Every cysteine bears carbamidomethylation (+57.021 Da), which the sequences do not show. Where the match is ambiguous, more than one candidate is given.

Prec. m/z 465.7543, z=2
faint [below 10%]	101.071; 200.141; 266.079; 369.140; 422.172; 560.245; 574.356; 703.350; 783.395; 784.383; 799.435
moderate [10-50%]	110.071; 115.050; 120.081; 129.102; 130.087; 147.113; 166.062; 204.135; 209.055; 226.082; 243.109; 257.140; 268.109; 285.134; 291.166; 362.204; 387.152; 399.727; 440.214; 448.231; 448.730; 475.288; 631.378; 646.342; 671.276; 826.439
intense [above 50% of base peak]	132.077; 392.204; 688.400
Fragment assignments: 688.400 -> y8; 475.288 -> y5; 362.204 -> y4; 291.166 -> y3; 147.113 -> y1; 129.102 -> y1-H2O; 226.082 -> b2-NH3; 243.109 -> b2; 631.378 -> y7; 130.087 -> y1-NH3; 399.727 -> y9-H2O 2+; 204.135 -> y2; 115.050 -> int(GG); 101.071 -> Imm-Q; 799.435 -> y9-NH3; 574.356 -> y6
Best candidate: NQGGVLASGK, 99%
Formula: C38H67N13O14 | Monoisotopic mass: 929.4930 Da | Explained intensity: 45% | Bond coverage: 8 of 9 | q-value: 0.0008 | Neutral mass: 929.494 Da

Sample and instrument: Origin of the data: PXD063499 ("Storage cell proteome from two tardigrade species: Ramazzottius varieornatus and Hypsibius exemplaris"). Species in the dataset: Ramazzottius varieornatus and Hypsibius exemplaris. Sample details: material: storage cells; treatment: starved 48 h. Proteins were cut into peptides with trypsin. Instrument: Orbitrap Exploris 480; fragmentation: HCD.